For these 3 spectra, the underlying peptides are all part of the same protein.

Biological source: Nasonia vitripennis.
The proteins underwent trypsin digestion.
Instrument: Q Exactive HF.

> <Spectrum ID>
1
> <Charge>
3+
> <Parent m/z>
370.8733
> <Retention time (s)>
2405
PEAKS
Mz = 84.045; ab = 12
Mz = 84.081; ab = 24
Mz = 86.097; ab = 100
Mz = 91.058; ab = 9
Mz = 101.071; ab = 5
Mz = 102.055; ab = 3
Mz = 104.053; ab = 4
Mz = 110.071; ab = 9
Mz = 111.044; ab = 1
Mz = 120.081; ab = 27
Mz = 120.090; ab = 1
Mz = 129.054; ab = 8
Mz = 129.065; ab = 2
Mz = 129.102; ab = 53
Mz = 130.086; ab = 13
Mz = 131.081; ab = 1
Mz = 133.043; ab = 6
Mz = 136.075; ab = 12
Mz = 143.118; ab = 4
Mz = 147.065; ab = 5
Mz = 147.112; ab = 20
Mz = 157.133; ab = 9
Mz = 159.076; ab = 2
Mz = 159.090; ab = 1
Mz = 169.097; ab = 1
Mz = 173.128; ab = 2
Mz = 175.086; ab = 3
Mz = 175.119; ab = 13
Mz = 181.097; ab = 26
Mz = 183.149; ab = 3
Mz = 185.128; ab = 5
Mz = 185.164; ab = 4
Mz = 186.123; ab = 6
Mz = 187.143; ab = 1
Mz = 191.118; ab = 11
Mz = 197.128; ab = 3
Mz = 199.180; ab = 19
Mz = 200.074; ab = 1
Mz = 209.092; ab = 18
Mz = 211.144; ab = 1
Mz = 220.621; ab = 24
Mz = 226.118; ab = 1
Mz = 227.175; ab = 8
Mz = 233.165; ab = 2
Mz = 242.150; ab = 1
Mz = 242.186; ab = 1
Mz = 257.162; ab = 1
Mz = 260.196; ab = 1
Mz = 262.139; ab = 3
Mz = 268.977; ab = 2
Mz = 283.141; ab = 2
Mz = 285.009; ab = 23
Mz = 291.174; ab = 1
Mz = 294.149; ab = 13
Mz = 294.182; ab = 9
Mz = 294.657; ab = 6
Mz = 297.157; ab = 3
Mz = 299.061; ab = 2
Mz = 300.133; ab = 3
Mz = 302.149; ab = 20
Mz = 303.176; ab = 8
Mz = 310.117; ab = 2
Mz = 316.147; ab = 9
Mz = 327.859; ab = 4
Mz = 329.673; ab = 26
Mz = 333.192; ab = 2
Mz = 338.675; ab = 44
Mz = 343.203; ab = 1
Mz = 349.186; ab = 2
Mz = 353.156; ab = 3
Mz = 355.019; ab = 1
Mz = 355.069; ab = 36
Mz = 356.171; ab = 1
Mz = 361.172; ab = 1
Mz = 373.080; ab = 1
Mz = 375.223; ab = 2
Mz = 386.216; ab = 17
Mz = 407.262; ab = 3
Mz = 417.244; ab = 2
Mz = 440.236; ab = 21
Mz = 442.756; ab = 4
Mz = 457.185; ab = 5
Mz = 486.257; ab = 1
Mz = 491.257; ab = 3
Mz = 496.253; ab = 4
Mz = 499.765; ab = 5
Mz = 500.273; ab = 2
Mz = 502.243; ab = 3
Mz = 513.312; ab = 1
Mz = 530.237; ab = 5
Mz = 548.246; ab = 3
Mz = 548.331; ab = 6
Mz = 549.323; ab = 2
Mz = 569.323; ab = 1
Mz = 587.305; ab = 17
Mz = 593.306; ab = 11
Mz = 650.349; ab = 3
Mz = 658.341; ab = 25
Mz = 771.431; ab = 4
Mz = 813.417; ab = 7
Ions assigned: E-H2O immonium at 84.045 | L/I immonium at 86.097 | Q immonium at 101.071 | a1 at 102.055 | H immonium at 110.071 | F immonium at 120.081 | y1 at 175.119 | b2-H2O at 209.092 | y3++ at 220.621 | y2 at 303.176 | y8+++ at 327.859 | y5++ at 329.673 | int AFH at 356.171 | y6++ at 386.216 | y3 at 440.236 | y7++ at 442.756 | y4 at 587.305 | y5 at 658.341 | y6 at 771.431
Match: EPLLAFHQR
ID confidence: firm

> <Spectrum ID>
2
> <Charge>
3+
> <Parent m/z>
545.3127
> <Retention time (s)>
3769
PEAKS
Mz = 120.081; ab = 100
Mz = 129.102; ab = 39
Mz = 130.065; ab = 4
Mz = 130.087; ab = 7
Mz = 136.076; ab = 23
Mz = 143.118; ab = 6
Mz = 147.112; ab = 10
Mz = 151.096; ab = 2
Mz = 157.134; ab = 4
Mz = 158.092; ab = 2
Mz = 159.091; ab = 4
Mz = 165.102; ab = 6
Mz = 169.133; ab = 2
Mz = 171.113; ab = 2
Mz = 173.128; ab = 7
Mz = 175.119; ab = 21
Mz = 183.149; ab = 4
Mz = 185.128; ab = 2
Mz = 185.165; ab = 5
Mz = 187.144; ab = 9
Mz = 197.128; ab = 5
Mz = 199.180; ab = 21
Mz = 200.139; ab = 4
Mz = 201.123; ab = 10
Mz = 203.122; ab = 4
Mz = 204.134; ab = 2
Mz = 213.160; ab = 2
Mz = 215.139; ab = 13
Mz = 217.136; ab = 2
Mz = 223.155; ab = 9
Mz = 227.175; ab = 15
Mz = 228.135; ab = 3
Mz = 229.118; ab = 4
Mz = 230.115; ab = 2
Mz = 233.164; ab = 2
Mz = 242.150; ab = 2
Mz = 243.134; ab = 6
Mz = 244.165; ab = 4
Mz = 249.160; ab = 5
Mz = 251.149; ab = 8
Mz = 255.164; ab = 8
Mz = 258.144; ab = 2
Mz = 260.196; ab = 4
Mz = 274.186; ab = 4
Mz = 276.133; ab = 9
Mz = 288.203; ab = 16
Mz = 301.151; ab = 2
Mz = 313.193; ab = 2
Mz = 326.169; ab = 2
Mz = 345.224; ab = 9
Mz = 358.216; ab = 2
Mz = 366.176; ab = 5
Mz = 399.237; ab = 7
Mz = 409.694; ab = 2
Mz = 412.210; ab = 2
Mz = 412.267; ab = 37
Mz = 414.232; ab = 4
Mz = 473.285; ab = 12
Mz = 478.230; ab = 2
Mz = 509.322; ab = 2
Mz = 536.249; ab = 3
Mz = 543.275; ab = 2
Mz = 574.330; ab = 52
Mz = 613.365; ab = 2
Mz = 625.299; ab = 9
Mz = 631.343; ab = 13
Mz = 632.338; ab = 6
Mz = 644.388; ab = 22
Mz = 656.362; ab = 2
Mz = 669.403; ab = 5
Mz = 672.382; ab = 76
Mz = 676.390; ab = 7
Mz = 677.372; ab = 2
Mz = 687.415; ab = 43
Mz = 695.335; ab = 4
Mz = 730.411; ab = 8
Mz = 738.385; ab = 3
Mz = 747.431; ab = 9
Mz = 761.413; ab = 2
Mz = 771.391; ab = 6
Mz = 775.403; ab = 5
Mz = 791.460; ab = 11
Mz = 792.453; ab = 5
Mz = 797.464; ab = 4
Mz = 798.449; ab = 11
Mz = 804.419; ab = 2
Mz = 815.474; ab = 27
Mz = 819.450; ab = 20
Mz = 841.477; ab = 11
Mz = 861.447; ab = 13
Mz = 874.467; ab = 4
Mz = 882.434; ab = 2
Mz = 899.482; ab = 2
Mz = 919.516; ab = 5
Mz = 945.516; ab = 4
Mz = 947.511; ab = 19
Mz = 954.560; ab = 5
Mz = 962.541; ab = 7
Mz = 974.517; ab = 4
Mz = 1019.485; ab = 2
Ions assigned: F immonium at 120.081 | Y immonium at 136.076 | int AV-CO at 143.118 | int AL-CO at 157.134 | y1-NH3 at 158.092 | int AV at 171.113 | y1 at 175.119 | int AL at 185.128 | int LT-CO at 187.144 | int LT-H2O at 197.128 | int LT at 215.139 | int TQ at 230.115 | int QL at 242.150 | b5++ at 255.164 | y2 at 274.186 | int FQ at 276.133 | int TQA at 301.151 | y3 at 345.224 | y7-H2O++ at 399.237 | b4 at 412.267 | int LTQA at 414.232 | y4 at 473.285 | b5 at 509.322 | int PYFQ at 536.249 | y5 at 574.330 | a6 at 644.388 | y6-H2O at 669.403 | b6 at 672.382 | y6 at 687.415 | b13++ at 730.411 | a7 at 791.460 | y7-H2O at 797.464 | y7-NH3 at 798.449 | y7 at 815.474 | b7 at 819.450 | a8 at 919.516 | y8-NH3 at 945.516 | b8 at 947.511 | y8 at 962.541
Match: RALAPYFQLTQAVR
ID confidence: firm

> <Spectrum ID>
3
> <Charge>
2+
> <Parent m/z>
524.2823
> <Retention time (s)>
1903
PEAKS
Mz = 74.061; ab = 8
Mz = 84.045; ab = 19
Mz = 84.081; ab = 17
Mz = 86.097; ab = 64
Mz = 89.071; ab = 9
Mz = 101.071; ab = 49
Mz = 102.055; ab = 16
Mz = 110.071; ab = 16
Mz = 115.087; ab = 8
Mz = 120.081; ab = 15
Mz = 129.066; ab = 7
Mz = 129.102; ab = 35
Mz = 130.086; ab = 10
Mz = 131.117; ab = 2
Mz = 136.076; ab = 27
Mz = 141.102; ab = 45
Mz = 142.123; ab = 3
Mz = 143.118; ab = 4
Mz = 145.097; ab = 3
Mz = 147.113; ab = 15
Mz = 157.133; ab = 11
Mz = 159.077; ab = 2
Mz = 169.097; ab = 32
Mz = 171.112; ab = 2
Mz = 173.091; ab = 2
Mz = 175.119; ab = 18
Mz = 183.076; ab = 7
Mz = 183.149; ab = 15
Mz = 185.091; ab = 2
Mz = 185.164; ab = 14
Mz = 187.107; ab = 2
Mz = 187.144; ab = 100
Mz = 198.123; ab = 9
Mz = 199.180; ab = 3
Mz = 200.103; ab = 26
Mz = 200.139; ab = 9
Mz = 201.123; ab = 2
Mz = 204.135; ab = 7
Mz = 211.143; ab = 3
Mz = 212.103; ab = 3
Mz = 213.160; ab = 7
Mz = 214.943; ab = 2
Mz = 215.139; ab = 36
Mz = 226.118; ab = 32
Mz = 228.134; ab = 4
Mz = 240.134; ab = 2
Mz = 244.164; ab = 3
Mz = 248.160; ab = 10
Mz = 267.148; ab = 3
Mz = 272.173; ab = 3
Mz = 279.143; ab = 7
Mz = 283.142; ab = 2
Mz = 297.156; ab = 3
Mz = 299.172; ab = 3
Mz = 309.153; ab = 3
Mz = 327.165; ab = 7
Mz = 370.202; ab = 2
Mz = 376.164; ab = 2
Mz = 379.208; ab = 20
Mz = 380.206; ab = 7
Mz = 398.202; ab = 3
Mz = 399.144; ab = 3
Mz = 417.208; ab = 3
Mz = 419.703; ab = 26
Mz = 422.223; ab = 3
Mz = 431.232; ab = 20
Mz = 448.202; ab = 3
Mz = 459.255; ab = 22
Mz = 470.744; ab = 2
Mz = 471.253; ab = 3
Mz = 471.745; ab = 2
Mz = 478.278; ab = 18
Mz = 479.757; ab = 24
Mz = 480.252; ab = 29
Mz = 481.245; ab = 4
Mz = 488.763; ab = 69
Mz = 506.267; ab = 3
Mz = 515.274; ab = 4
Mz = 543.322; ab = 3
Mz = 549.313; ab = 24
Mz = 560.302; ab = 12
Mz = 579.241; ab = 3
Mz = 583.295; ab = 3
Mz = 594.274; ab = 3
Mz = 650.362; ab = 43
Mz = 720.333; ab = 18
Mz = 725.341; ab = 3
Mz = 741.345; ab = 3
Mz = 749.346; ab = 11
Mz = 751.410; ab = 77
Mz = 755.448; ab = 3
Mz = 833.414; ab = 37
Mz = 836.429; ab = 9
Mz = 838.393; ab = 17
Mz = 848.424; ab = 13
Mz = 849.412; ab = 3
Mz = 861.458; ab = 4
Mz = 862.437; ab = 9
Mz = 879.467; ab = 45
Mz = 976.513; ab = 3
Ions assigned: T immonium at 74.061 | Q-NH3 immonium at 84.045 | Q immonium at 101.071 | F immonium at 120.081 | a2 at 141.102 | b2 at 169.097 | y1 at 175.119 | int AVG at 228.134 | b3-H2O at 279.143 | b3 at 297.156 | int PQT-H2O at 309.153 | int PQT at 327.165 | y3 at 379.208 | b4 at 398.202 | y8-H2O++ at 431.232 | y4 at 478.278 | y9-H2O++ at 479.757 | y9-NH3++ at 480.252 | b5-H2O at 481.245 | y9++ at 488.763 | prec-H2O++ at 515.274 | y5 at 549.313 | y6 at 650.362 | y7 at 751.410 | y8-H2O at 861.458 | y8-NH3 at 862.437 | y8 at 879.467 | y9 at 976.513
Match: APQTTAVGFR
ID confidence: firm
Apparently also in the isolation window: TILC(cam)TPTGGK, 2+, precursor 524.28. Ions: y1 at 147.113 | y2 at 204.135 | b2 at 215.139 | y5 at 459.255 | y6 at 560.302 | y7 at 720.333 | y8 at 833.414

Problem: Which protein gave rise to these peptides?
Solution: PCI domain-containing protein (100114055, A0A7M7G7B9).

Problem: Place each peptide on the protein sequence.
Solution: APQTTAVGFR (279-288), RALAPYFQLTQAVR (318-331), EPLLAFHQR (434-442).

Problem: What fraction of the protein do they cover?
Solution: Sequence coverage: 33/497 residues, 7%.